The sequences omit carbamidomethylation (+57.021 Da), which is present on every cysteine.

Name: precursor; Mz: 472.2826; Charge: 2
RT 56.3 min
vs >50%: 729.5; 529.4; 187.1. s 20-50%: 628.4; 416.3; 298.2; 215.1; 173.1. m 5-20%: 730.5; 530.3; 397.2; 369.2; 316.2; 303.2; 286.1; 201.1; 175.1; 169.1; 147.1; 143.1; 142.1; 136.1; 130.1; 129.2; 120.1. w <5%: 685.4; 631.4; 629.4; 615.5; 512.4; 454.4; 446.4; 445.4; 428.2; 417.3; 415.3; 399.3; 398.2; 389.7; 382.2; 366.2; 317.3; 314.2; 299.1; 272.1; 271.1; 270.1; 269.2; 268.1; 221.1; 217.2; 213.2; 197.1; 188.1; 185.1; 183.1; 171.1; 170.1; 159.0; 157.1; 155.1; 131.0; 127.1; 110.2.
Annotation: 157.1 -> y1-18 | 175.1 -> y1 | 187.1 -> a2 | 197.1 -> b2-18 | 215.1 -> b2 | 286.1 -> y2-17 | 298.2 -> b3-18 | 303.2 -> y2 | 316.2 -> b3 | 397.2 -> b4-18 | 398.2 -> b4-18+i | 399.3 -> y3-17 | 415.3 -> b4 | 416.3 -> y3 | 417.3 -> y3+i | 512.4 -> y4-17 | 529.4 -> y4 | 530.3 -> y4+i | 628.4 -> y5 | 629.4 -> y5+i | 729.5 -> y6 | 730.5 -> y6+i
Top hit: DVTVLLQR, very strong, 99%
Monoisotopic mass: 942.5498 Da
Explained intensity: 70%
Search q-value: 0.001
Protein match: NADH-quinone oxidoreductase subunit M (N4G62_05910, A0ABU5LPC0)
Precursor neutral mass: 942.551 Da

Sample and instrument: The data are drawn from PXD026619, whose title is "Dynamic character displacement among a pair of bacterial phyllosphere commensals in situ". Species in the dataset: Rhizobium sp. Leaf68 and Sphingomonas sp. Leaf257. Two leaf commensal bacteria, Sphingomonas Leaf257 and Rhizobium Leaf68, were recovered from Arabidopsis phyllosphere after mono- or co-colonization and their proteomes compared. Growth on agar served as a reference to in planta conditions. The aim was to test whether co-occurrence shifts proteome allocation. Cell pellets lysed in urea with sonication, reduced, alkylated, trypsin digested, C18 desalted; analysed by nanoUPLC on Orbitrap Fusion Tribrid, 3% ACN/0.1% FA resolubilization. Digestion enzyme: trypsin. Acquired on Orbitrap Fusion with HCD. Fragment m/z values are accurate only to about 0.5.